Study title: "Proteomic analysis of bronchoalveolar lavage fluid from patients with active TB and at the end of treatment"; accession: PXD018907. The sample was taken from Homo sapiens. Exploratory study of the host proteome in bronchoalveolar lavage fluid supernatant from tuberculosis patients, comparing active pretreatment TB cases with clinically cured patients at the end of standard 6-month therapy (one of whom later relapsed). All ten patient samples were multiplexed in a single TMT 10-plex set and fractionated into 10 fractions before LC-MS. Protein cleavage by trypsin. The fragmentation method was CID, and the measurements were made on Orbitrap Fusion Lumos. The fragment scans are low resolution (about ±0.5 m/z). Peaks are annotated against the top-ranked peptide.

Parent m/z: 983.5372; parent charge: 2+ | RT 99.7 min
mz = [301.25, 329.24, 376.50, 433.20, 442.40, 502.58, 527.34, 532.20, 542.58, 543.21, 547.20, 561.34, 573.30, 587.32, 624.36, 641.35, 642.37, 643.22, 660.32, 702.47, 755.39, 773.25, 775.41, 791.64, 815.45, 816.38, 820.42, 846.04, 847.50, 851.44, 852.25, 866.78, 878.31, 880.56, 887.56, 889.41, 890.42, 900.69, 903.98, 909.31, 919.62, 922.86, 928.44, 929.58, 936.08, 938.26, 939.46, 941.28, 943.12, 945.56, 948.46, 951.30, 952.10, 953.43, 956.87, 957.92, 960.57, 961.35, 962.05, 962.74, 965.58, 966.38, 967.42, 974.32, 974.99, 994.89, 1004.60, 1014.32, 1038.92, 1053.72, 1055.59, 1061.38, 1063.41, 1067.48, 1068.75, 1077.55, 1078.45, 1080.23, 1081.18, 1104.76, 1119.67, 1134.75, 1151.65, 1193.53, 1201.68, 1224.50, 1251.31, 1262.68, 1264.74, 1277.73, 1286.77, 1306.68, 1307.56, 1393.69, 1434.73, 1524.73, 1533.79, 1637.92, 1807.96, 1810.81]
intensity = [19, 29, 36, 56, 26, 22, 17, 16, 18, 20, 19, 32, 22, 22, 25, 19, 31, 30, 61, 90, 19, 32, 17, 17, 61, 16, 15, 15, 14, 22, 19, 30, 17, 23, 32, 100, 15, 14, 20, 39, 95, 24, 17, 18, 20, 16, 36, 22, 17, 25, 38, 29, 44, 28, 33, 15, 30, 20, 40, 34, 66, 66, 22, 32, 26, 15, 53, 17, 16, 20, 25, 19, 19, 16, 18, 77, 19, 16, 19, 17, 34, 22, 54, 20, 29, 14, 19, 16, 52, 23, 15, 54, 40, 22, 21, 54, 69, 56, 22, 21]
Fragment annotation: 376.50: y1+; 433.20: y2+; 532.20: y3+; 660.32: y4+; 775.41: y5+; 889.41: y6+; 1004.60: y7+; 1151.65: y8+; 1264.74: y9+; 1393.69: y10+; 1524.73: y11+; 1637.92: y12+; 329.24: b1+; 442.40: b2+; 573.30: b3+; 702.47: b4+; 815.45: b5+; 962.74: b6+; 1077.55: b7+; 1306.68: b9+; 1434.73: b10+; 1533.79: b11+; 642.37: y4-H2O+; 301.25: a1+; 974.32: prec-H2O++; 816.38: b5+ 13C; 890.42: y6+ 13C; 1078.45: b7+ 13C; 1307.56: b9+ 13C
Leading candidate: [TMT6plex]-VIMELFDNDQVGK[TMT6plex] (0.99)
Monoisotopic mass: 1965.0647 Da
Error: -2.5 ppm
Intensity explained: 41%
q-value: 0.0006
Order not fixed by the main ion series: none